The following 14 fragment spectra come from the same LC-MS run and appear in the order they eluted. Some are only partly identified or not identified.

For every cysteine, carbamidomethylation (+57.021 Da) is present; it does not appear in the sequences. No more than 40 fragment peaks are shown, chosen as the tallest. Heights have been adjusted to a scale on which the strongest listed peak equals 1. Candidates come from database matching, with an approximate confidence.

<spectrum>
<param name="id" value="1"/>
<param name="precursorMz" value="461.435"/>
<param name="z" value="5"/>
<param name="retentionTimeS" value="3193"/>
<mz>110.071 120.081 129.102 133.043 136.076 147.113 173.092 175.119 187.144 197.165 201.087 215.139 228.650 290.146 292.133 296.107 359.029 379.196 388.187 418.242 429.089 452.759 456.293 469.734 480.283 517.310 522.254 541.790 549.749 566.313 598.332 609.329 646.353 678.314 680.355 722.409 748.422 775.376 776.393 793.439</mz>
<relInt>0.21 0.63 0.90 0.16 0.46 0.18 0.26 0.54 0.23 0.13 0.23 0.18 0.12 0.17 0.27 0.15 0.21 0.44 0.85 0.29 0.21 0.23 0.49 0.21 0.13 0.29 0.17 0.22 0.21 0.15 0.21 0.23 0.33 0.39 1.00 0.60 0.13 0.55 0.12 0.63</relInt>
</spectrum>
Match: LTGIKHELQANCYEEVKDR
Reliability: 0.90
Not ruled out: none in contention
Formula: C98H159N29O33S; Monoisotopic mass: 2302.1376 Da; Explained intensity: 28%; Backbone bonds with an ion: 8 of 18; Protein: Cofilin-1 (CFL1, P23528); Species: Homo sapiens; Neutral mass: 2302.139 Da
Assigned peaks: 175.12 (y_1); 136.08 (Imm-Y); 379.20 (y_6-H2O 2+); 646.35 (y_5); 517.31 (y_4); 418.24 (y_3); 187.14 (a_2); 110.07 (Imm-H); 549.75 (y_8 2+); 469.73 (y_7 2+); 215.14 (b_2); 290.15 (y_2); 133.04 (Imm-C(cam))

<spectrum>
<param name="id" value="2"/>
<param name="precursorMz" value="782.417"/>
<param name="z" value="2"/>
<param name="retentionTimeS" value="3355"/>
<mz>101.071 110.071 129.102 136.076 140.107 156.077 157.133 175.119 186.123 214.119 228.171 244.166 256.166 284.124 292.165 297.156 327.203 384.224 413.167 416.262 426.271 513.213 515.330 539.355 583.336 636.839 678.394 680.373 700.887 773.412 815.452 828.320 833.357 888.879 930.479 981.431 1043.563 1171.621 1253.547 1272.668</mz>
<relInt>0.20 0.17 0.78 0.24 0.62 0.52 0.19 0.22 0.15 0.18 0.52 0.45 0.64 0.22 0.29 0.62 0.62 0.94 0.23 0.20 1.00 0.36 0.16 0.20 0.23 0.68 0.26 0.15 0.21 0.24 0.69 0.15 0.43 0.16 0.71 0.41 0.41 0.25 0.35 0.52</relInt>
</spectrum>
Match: YKTQIDHYVGIAR
Reliability: 0.99
Not ruled out: none in contention
Formula: C71H110N20O20; Monoisotopic mass: 1562.8205 Da; Explained intensity: 35%; Backbone bonds with an ion: 10 of 12; Protein: Reticulon-3 (RTN3, O95197); Species: Homo sapiens; Neutral mass: 1562.819 Da
Assigned peaks: 930.48 (y_8); 815.45 (y_7); 636.84 (y_11 2+); 1272.67 (y_11); 1043.56 (y_9); 292.17 (b_2); 678.39 (y_6); 1171.62 (y_10); 773.41 (prec-H2O 2+); 136.08 (Imm-Y); 175.12 (y_1); 700.89 (y_12 2+); 101.07 (Imm-Q); 416.26 (y_4); 110.07 (Imm-H); 515.33 (y_5)

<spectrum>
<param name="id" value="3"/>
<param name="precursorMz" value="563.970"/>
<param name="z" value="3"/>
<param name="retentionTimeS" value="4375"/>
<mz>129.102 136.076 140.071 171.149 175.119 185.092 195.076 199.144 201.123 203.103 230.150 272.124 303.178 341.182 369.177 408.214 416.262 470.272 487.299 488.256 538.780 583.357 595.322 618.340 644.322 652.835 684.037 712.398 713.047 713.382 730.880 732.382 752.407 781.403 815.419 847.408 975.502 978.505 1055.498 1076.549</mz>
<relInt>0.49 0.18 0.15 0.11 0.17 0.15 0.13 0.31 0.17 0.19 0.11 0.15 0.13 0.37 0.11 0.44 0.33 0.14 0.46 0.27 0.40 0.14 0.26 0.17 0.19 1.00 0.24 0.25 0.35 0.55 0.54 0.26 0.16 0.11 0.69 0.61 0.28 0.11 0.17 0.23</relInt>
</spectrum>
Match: ARLEIEPEWAYGKK
Reliability: 0.90
Not ruled out: none in contention
Formula: C78H120N20O22; Monoisotopic mass: 1688.8886 Da; Explained intensity: 15%; Backbone bonds with an ion: 5 of 13; Protein: Peptidyl-prolyl cis-trans isomerase FKBP3 (FKBP3, Q00688); Species: Homo sapiens; Neutral mass: 1688.888 Da
Assigned peaks: 129.10 (y_1-H2O); 488.26 (y_12 3+); 712.40 (b_6); 136.08 (Imm-Y); 752.41 (y_6); 470.27 (b_4); 583.36 (b_5); 978.51 (y_8)
Probable second peptide in the scan: ETGVDLTKDNMALQR [z=3] - 175.12 (y_1); 303.18 (y_2); 416.26 (y_3); 487.30 (y_4); 618.34 (y_5); 732.38 (y_6); 847.41 (y_7); 975.50 (y_8); 1076.55 (y_9)

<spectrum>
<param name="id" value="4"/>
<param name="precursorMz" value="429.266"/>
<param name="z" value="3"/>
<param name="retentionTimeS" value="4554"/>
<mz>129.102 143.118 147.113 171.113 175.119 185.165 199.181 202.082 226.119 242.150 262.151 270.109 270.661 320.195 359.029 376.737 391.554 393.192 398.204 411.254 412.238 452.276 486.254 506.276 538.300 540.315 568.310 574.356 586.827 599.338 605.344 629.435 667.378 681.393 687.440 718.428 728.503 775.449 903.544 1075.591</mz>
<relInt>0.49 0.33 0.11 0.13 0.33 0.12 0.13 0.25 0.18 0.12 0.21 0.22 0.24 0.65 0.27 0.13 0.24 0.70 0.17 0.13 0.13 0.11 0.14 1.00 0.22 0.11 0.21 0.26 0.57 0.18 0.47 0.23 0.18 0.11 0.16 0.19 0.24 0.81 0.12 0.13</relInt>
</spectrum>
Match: SNLGSVVLQLKK
Reliability: 0.90
Not ruled out: none in contention
Formula: C57H104N16O17; Monoisotopic mass: 1284.7765 Da; Explained intensity: 12%; Backbone bonds with an ion: 4 of 11; Protein: ATP-dependent RNA helicase DHX15 (DHX15, O43143); Species: Homo sapiens; Neutral mass: 1284.776 Da
Assigned peaks: 129.10 (y_1-H2O); 202.08 (b_2); 728.50 (y_6); 629.44 (y_5); 147.11 (y_1)
Probable second peptide in the scan: LPGDKGLVLMSR [z=3] - 175.12 (y_1); 262.15 (y_2); 393.19 (y_3); 506.28 (y_4); 568.31 (b_6); 605.34 (y_5); 681.39 (b_7); 718.43 (y_6); 775.45 (y_7); 903.54 (y_8); 1075.59 (y_10)

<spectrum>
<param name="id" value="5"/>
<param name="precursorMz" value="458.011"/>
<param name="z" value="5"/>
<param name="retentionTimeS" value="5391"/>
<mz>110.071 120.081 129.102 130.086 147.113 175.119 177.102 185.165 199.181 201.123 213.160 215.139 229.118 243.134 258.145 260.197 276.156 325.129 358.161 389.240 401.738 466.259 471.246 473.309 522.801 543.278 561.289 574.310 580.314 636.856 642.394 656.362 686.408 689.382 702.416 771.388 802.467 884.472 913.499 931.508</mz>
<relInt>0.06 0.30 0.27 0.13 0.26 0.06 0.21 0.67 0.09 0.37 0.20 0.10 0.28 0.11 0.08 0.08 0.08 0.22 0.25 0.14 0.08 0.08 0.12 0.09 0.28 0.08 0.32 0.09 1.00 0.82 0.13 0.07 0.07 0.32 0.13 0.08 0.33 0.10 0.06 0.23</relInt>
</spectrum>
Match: GFDQDMANKIGEHMEEHGIK
Reliability: 0.60
Not ruled out: another sequence or form, 0.40
Neutral mass: 2285.019 Da
Assigned peaks: 120.08 (Imm-F); 129.10 (y_1-H2O); 147.11 (y_1); 177.10 (a_2); 130.09 (y_1-NH3); 260.20 (y_2); 110.07 (Imm-H)
Probable second peptide in the scan: VLDLELKGDIEK [z=3] - 213.16 (b_2); 276.16 (y_2); 389.24 (y_3); 561.29 (y_5); 689.38 (y_6); 802.47 (y_7); 931.51 (y_8)

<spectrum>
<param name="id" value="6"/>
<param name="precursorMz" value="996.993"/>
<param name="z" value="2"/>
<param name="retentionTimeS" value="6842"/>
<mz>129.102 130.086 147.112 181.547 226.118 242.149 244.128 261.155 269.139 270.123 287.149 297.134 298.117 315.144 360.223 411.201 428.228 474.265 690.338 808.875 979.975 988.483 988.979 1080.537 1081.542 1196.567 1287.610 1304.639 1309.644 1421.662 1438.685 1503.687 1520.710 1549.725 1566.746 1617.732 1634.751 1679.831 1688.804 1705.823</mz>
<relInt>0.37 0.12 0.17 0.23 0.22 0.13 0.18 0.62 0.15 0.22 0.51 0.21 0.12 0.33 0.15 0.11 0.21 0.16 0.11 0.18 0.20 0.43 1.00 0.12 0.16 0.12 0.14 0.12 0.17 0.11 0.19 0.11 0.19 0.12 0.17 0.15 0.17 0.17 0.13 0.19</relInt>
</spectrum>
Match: QWLQEIDRYASENVNK
Reliability: 0.99
Not ruled out: none in contention
Formula: C87H133N25O29; Monoisotopic mass: 1991.9701 Da; Explained intensity: 62%; Backbone bonds with an ion: 8 of 15; Neutral mass: 1991.971 Da
Assigned peaks: 988.98 (prec-NH3 2+ isotope); 261.16 (y_2); 287.15 (a_2); 988.48 (prec-NH3 2+); 129.10 (y_1-H2O); 315.14 (b_2); 428.23 (b_3); 297.13 (b_2-H2O); 244.13 (y_2-NH3); 808.88 (b_13-NH3 2+); 147.11 (y_1); 1081.54 (y_9 isotope); 474.27 (y_4); 360.22 (y_3); 242.15 (int. LQ); 298.12 (b_2-NH3); 1080.54 (y_9); 130.09 (y_1-NH3); 411.20 (b_3-NH3); 690.34 (y_6)

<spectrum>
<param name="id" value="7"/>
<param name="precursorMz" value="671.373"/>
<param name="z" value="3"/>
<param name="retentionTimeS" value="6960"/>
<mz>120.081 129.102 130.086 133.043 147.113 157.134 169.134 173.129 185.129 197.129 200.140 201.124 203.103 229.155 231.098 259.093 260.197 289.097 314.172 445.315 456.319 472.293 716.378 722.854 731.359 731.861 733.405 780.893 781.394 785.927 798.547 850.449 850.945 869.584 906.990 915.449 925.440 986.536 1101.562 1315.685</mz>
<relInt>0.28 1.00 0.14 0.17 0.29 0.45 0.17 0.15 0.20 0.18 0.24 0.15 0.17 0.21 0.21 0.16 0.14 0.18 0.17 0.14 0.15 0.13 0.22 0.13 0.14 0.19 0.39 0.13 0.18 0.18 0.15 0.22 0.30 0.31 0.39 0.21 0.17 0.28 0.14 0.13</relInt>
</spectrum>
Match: AKLEAAIAEAEERGELALK
Reliability: 0.90
Not ruled out: none in contention
Formula: C87H150N24O30; Monoisotopic mass: 2011.0950 Da; Explained intensity: 34%; Backbone bonds with an ion: 6 of 18; Protein: Keratin, type II cytoskeletal 7 (KRT7, P08729); Species: Homo sapiens; Neutral mass: 2011.097 Da
Assigned peaks: 129.10 (y_1-H2O); 906.99 (y_17 2+); 850.95 (y_16 2+ isotope); 147.11 (y_1); 200.14 (b_2); 850.45 (y_16 2+); 785.93 (y_15 2+); 130.09 (y_1-NH3); 260.20 (y_2); 1315.69 (y_12)
Probable second peptide in the scan: AIELWYHDPACTTPVLK [z=3] - 185.13 (b_2); 314.17 (b_3); 456.32 (y_4); 986.54 (y_9); 1101.56 (y_10)

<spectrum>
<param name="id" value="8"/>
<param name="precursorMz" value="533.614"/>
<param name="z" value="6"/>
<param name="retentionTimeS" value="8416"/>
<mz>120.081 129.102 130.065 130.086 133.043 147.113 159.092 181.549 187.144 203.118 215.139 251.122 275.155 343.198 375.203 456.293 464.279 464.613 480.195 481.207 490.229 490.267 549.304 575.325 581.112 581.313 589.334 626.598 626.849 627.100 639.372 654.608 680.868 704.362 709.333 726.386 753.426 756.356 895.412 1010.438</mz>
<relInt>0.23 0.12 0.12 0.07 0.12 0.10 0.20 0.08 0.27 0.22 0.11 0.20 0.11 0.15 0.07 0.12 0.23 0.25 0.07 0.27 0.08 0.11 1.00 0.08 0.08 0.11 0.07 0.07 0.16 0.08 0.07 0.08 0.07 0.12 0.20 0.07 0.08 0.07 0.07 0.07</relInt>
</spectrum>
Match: FMQASEDLLKEHYVDLKDRPFFAGLVK
Reliability: 0.60
Not ruled out: another sequence or form, 0.40
Neutral mass: 3195.640 Da
Assigned peaks: 464.61 (y_12 3+ isotope); 464.28 (y_12 3+); 120.08 (Imm-F); 251.12 (a_2); 129.10 (y_1-H2O); 147.11 (y_1); 753.43 (y_13 2+); 575.33 (y_10 2+); 895.41 (b_15-NH3 2+); 130.09 (y_1-NH3); 639.37 (y_11 2+)
Probable second peptide in the scan: TIQFVDWCPTGFK [z=3] - 215.14 (b_2); 343.20 (b_3); 490.27 (b_4); 549.30 (y_5); 589.33 (b_5); 704.36 (b_6); 709.33 (y_6); 1010.44 (y_8)

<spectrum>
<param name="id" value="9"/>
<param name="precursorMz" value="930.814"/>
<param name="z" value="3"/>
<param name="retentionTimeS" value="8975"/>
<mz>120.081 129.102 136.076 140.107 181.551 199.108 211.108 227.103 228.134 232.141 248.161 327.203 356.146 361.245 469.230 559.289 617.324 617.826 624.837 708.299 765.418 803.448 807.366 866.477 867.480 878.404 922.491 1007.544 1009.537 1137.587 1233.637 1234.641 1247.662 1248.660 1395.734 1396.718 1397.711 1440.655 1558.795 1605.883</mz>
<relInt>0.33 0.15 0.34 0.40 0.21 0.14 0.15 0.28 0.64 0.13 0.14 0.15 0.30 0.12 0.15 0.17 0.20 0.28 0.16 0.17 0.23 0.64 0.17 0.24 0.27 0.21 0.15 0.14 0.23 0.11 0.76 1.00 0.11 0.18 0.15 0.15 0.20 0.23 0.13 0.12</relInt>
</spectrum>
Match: VQVEYKGETKTFFPEEISSMVLTK
Reliability: 0.90
Not ruled out: none in contention
Formula: C127H200N28O40S; Monoisotopic mass: 2789.4197 Da; Explained intensity: 51%; Backbone bonds with an ion: 7 of 23; Protein: Heat shock-related 70 kDa protein 2 (HSPA2, P54652); Species: Homo sapiens; Neutral mass: 2789.420 Da
Assigned peaks: 1234.64 (y_11 isotope); 1233.64 (y_11); 228.13 (b_2); 136.08 (Imm-Y); 120.08 (Imm-F); 356.15 (int. PEE); 617.83 (y_11 2+ isotope); 765.42 (y_7); 617.32 (y_11 2+); 129.10 (y_1-H2O); 211.11 (b_2-NH3); 469.23 (int. PEEI); 327.20 (b_3); 248.16 (y_2); 1007.54 (y_9); 361.25 (y_3)

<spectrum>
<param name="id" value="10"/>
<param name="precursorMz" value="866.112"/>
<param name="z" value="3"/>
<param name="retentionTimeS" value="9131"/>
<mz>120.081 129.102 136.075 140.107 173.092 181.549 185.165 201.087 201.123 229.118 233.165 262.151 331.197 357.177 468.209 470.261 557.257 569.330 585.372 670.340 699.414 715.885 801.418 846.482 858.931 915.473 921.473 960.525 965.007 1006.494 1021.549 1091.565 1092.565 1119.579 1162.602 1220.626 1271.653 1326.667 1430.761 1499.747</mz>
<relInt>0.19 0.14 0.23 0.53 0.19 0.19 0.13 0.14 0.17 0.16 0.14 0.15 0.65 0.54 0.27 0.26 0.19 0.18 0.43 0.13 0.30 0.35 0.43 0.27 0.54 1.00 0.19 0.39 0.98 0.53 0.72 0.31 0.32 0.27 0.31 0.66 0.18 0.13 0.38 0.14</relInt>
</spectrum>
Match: KKGWEVVESDLYAMNFNPIISR
Reliability: 0.90
Not ruled out: none in contention
Formula: C118H182N30O34S; Monoisotopic mass: 2595.3155 Da; Explained intensity: 24%; Backbone bonds with an ion: 9 of 21; Protein: NAD(P)H dehydrogenase [quinone] 1 (NQO1, P15559); Species: Homo sapiens; Neutral mass: 2595.314 Da
Assigned peaks: 585.37 (y_5); 960.53 (y_8); 1092.57 (y_9 isotope); 1091.57 (y_9); 1162.60 (y_10); 699.41 (y_6); 846.48 (y_7); 136.08 (Imm-Y); 120.08 (Imm-F); 1271.65 (b_11); 262.15 (y_2); 129.10 (b_2 2+)

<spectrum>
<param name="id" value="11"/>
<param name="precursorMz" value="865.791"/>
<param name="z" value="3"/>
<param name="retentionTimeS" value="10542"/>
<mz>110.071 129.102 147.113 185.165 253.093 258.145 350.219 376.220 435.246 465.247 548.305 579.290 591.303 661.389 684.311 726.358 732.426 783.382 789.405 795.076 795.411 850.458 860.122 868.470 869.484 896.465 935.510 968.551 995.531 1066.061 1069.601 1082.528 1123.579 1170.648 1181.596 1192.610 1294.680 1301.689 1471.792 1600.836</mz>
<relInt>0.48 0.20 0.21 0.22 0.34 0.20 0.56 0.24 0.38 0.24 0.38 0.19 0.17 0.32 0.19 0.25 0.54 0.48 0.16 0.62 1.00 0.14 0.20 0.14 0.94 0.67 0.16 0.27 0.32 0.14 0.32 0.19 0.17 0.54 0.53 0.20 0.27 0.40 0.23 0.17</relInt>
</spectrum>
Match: VIHDNFGIVEGLMTTVHAITATQK
Reliability: 0.99
Not ruled out: none in contention
Formula: C115H187N31O35S; Monoisotopic mass: 2594.3527 Da; Explained intensity: 94%; Backbone bonds with an ion: 20 of 23; Protein: Glyceraldehyde-3-phosphate dehydrogenase (GAPDH, P04406); Species: Homo sapiens; Neutral mass: 2594.351 Da
Assigned peaks: 795.41 (y_22 3+ isotope); 869.48 (y_8); 896.47 (b_8); 795.08 (y_22 3+); 350.22 (b_3); 1170.65 (y_11); 732.43 (y_7); 1181.60 (b_11); 783.38 (b_7); 110.07 (Imm-H); 1301.69 (y_12); 435.25 (y_8 2+); 548.31 (y_5); 253.09 (int. HD); 1069.60 (y_10); 661.39 (y_6); 995.53 (b_9); 1294.68 (b_12); 968.55 (y_9); 726.36 (b_6); 376.22 (y_3); 465.25 (b_4); 1471.79 (y_14); 185.17 (a_2); 147.11 (y_1); 860.12 (prec-NH3 3+); 129.10 (y_1-H2O); 258.15 (y_2-NH3); 579.29 (b_5); 1123.58 (y_21 2+); 1600.84 (y_15); 591.30 (b_11 2+); 935.51 (y_18 2+); 850.46 (y_16 2+); 868.47 (a_8); 1066.06 (y_20 2+)

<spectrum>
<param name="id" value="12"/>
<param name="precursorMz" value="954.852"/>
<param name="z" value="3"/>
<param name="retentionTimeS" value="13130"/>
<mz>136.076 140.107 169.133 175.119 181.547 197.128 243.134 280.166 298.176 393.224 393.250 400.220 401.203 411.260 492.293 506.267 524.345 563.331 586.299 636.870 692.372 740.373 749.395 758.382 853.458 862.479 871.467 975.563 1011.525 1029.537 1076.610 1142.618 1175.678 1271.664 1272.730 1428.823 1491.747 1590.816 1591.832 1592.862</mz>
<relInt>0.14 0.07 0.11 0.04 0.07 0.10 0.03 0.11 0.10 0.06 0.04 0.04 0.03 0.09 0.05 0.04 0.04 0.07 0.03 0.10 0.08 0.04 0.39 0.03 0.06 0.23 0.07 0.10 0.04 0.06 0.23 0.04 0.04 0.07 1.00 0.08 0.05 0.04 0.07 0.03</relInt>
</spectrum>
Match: SLAESALLEPQVRRYIIYNSRPMR
Reliability: 0.60
Not ruled out: another sequence or form, 0.40
Neutral mass: 2861.534 Da
Assigned peaks: 862.48 (y_13 2+); 136.08 (Imm-Y); 175.12 (y_1); 1011.53 (b_10); 401.20 (b_4)

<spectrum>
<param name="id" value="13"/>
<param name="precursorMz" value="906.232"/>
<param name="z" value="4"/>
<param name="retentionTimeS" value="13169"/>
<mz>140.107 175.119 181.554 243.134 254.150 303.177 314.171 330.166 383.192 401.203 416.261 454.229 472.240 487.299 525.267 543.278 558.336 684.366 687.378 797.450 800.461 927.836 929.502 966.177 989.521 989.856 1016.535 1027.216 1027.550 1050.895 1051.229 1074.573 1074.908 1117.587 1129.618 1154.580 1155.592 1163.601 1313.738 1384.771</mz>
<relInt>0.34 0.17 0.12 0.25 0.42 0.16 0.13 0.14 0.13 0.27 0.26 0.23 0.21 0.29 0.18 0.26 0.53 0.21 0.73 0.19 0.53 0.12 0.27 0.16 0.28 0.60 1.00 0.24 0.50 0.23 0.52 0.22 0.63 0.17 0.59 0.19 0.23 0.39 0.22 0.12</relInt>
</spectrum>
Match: ALAEGQQRGGQLQEQLTQQLSQALSSAVAGRLER
Reliability: 0.60
Not ruled out: another sequence or form, 0.40
Neutral mass: 3620.899 Da
Assigned peaks: 800.46 (y_7); 1027.55 (y_10-H2O); 684.37 (y_6-NH3); 175.12 (y_1)

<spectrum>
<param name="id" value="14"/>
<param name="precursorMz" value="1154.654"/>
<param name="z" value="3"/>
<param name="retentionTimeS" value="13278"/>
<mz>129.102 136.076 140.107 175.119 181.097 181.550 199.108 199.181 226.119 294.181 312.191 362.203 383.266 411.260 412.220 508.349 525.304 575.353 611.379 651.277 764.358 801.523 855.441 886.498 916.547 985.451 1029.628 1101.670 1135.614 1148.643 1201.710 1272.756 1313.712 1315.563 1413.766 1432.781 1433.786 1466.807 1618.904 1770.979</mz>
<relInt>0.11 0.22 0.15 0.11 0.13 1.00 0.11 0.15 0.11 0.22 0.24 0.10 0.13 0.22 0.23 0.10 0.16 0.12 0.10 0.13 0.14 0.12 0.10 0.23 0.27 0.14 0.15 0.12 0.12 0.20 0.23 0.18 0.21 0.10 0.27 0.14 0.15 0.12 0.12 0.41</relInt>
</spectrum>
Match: LIPTLVSIMQAPADKIPAGLCATAIDILTTVVR
Reliability: 0.90
Not ruled out: none in contention
Formula: C155H269N39O45S2; Monoisotopic mass: 3460.9401 Da; Explained intensity: 51%; Backbone bonds with an ion: 9 of 32; Protein: Importin-9 (IPO9, Q96P70); Species: Homo sapiens; Neutral mass: 3460.940 Da
Assigned peaks: 1770.98 (y_17); 916.55 (y_8); 312.19 (int. IPT); 886.50 (b_17-NH3 2+); 1201.71 (y_11); 412.22 (int. PADK); 294.18 (int. IPT-H2O); 411.26 (int. PTLV); 1148.64 (prec-H2O 3+); 1272.76 (y_12); 525.30 (int. PADKI); 1029.63 (y_9); 199.18 (a_2); 1433.79 (b_14-NH3); 1432.78 (y_13); 801.52 (y_7); 575.35 (y_5); 226.12 (int. PAG); 175.12 (y_1); 611.38 (int. PTLVSI)

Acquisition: Organisms in this study: Escherichia coli and Homo sapiens. The protease used was trypsin. Fragmentation by HCD; spectra measured on Orbitrap Eclipse.